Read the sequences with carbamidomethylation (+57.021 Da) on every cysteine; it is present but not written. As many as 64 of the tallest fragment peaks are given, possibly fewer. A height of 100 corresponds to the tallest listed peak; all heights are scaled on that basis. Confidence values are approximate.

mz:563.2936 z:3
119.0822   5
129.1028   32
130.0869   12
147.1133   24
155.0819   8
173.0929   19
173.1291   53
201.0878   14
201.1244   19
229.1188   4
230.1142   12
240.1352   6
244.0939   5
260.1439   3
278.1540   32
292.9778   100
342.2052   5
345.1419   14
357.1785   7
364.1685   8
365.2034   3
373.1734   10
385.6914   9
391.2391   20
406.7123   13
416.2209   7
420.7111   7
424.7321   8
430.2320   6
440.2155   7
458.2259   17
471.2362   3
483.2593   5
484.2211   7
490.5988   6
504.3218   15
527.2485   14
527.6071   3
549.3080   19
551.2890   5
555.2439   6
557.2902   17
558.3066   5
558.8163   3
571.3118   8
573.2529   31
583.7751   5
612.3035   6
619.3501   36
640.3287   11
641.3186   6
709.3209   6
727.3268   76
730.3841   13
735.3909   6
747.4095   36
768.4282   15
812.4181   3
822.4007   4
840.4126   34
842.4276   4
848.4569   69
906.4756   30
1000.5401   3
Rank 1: AEKEN(+0.98)PGLTQDIIMK (0.99)
Modifications: deamidation on N5
Molecular formula: C72H122N18O26S
Monoisotopic mass: 1686.8498 Da
Intensity explained: 70%
Protein: Programmed cell death protein 10 (PDCD10, Q9BUL8)
Species: Homo sapiens
Order not shown by the fragments: A1-E2, K3-E4, P6-G7
Ions assigned: 129.1028 y1-H2O, 130.0869 y1-NH3, 147.1133 y1, 155.0819 internal-PG, 173.0929 a2, 201.0878 b2, 201.1244 internal-DI-CO, 229.1188 internal-DI, 230.1142 internal-TQ, 244.0939 internal-QD, 260.1439 y2-H2O, 278.1540 y2, 342.2052 internal-DII, 345.1419 internal-TQD, 357.1785 internal-QDI, 364.1685 b7(2+), 365.2034 y6-H2O(2+), 373.1734 internal-KEN(+0.98), 391.2391 y3, 416.2209 y7-NH3(2+), 420.7111 b8(2+), 424.7321 y7(2+), 430.2320 a4, 440.2155 b4-H2O, 458.2259 b4, 471.2362 b9(2+), 504.3218 y4, 549.3080 y10-H2O(2+), 555.2439 b5-H2O, 557.2902 precursor-H2O(3+), 558.3066 y10(2+), 573.2529 b5, 583.7751 b11-H2O(2+), 612.3035 internal-PGLTQD, 619.3501 y5, 709.3209 b7-H2O, 727.3268 b7, 730.3841 y6-NH3, 735.3909 y13-H2O(2+), 747.4095 y6, 812.4181 a8, 822.4007 b8-H2O, 840.4126 b8, 848.4569 y7

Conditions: The sample comes from Homo sapiens. Digest: trypsin. Spectra were acquired by HCD fragmentation.